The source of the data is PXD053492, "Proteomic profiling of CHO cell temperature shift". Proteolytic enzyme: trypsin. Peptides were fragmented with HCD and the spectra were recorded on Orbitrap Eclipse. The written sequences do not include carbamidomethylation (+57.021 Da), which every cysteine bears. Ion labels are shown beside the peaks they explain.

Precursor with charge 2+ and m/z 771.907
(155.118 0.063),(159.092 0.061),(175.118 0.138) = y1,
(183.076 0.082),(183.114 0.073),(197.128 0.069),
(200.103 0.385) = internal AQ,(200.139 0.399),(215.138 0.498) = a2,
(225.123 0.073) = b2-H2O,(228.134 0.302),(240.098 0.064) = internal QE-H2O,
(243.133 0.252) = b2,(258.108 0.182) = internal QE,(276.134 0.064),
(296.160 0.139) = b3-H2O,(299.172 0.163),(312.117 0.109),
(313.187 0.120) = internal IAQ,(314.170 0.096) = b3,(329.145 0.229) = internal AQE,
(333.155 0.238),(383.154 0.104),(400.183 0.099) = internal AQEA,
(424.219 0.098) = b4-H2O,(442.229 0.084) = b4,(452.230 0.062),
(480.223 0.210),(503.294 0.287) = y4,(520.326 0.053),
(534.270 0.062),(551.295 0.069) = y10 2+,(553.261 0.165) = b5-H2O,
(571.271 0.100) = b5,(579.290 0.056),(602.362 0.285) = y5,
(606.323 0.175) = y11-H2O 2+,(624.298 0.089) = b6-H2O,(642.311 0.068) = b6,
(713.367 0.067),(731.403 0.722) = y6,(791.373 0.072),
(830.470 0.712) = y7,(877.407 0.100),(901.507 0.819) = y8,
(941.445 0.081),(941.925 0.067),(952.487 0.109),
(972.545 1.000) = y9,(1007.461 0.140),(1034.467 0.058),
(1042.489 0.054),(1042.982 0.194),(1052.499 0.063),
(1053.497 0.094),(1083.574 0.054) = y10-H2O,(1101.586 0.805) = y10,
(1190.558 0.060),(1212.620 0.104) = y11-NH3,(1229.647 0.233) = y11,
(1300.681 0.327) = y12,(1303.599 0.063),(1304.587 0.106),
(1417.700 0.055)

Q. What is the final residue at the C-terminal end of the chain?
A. R, that is, arginine.

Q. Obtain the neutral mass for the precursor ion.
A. Mass (neutral) 1541.799 Da, computed as (m/z − 1.00728) × 2.

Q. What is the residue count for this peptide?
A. A total of 14 residues.

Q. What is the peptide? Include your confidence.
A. EIAQEAAVEVSQLR (almost certain, 99%)

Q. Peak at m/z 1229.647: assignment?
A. You are looking at y11 at m/z 1229.647, which corresponds to the last 11 residues (QEAAVEVSQLR), charge 1+.